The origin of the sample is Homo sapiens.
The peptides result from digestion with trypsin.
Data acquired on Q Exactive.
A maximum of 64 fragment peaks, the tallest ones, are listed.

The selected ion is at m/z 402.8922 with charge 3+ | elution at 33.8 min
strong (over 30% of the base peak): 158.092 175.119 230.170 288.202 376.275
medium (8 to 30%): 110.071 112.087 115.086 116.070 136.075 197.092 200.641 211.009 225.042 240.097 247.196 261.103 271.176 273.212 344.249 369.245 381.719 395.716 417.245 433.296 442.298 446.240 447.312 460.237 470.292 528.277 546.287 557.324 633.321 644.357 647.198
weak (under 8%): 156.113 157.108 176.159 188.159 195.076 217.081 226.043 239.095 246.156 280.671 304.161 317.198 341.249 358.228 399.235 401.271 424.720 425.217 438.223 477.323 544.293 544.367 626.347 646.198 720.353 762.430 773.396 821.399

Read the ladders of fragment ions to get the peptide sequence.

Precursor (3+) at m/z 402.8922: neutral mass 1205.655 Da.

y series, C-terminal residue first, counted from water plus a proton (19.018):
y1 175.119: +156.101 = R
y2 288.202: +113.083 = L/I
y3 417.245: +129.043 = E
y4 546.287: +129.042 = E
y5 633.321: +87.034 = S
y6 720.353: +87.032 = S
y7 821.399: +101.046 = T
Delta mass, final y ion to intact peptide (MH+): 385.26 = R with the terminal +229.16

The match is the peptide (+229.16)-RTSSEELR. Its calculated mass is 1205.657 Da. The steps do not tell L from I, so the letters chosen there are not shown by the ladders.

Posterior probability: 0.99
Identified fragments:
175.12,y1
288.20,y2
417.25,y3
546.29,y4
633.32,y5
720.35,y6
821.40,y7
395.72,b5++
460.24,b6++
157.11,y1-H2O
158.09,y1-NH3
271.18,y2-NH3
399.24,y3-H2O
528.28,y4-H2O
470.29,b2-NH3
557.32,b3-NH3
644.36,b4-NH3
773.40,b5-NH3
112.09,imm(R-NH3)
230.17,intact tag